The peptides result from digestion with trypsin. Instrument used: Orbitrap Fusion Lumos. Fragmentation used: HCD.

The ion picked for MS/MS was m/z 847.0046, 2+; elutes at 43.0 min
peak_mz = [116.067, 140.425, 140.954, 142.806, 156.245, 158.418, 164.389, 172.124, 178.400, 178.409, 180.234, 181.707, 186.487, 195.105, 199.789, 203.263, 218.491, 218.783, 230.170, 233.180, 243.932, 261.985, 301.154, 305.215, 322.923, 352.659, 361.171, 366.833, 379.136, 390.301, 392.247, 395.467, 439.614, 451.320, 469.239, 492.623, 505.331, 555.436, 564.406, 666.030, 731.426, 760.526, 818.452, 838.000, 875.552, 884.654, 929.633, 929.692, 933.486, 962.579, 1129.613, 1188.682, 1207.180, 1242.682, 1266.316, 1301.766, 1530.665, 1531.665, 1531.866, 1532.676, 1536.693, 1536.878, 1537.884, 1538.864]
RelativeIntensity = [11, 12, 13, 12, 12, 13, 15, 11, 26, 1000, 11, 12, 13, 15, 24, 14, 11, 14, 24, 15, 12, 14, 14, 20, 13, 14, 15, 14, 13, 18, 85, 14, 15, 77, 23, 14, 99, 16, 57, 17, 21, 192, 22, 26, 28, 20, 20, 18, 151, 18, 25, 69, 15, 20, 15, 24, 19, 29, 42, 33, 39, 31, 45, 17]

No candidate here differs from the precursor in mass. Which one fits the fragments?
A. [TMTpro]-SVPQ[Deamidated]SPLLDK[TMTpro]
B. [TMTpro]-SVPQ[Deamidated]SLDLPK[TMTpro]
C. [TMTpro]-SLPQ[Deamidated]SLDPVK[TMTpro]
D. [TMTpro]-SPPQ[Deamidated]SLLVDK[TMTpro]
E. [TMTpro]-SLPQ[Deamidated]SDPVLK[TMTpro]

Answer: E
Count the b and y ions that match: 4 for A, 4 for B, 10 for C, 4 for D and 14 for E.

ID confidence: very likely
Identified fragments: tag ion at 305.215, b1 at 392.247, y1 at 451.320, b2 at 505.331, y2 at 564.406, b4 at 731.426, y4 at 760.526, b5 at 818.452, precursor-H2O++ at 838.000, y5 at 875.552, b6 at 933.486, y6 at 962.579, b8 at 1129.613, y8 at 1188.682, b9 at 1242.682, y9 at 1301.766